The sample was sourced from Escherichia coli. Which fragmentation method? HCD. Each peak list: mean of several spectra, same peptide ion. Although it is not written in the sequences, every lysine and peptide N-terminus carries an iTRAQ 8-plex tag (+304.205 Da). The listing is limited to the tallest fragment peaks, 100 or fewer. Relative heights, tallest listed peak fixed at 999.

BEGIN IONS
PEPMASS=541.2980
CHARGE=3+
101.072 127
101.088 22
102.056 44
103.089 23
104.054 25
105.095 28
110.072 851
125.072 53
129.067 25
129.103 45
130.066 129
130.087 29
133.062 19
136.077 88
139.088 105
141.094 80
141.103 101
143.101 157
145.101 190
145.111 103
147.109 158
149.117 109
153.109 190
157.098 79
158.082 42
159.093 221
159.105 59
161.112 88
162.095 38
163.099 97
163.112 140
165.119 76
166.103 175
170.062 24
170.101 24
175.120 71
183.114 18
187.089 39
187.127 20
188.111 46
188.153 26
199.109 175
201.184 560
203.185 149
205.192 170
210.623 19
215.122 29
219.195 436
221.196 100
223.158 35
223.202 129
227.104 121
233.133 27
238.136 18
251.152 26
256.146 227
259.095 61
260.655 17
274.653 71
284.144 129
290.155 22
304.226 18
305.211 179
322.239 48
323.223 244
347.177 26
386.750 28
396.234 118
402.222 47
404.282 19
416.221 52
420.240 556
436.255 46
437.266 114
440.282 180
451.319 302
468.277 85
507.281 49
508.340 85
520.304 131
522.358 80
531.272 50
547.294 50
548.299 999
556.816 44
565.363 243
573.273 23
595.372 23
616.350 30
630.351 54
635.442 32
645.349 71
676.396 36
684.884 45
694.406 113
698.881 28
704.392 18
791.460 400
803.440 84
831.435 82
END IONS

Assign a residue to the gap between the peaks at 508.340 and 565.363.
Here the gap is 57.023, a match for glycine (G) with its residue mass of 57.021.

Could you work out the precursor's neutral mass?
The calculation (m/z − 1.00728) × 3 returns 1620.872 Da.

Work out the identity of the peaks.
548.30,b2
420.24,b1
791.46,y5
451.32,y1
565.36,y3
159.09,immonium W
305.21,whole tag
520.30,a2
101.07,immonium Q
396.23,y5^2
694.41,y4
508.34,y2
803.44,a4
831.44,b4
645.35,b3
531.27,b2-17
102.06,immonium E
676.40,y4-18

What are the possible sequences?
DQPWPEGGK - 0.99

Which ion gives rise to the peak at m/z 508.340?
Peak at m/z 508.340, assigned y2: the last 2 residues (GK), charge 1+.

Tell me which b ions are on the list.
b1, b2, b3 and b4.

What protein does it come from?
Universal stress protein E (uspE, P0AAC0), residues 147 to 155.

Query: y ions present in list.
y1, y2, y3, y4 and y5.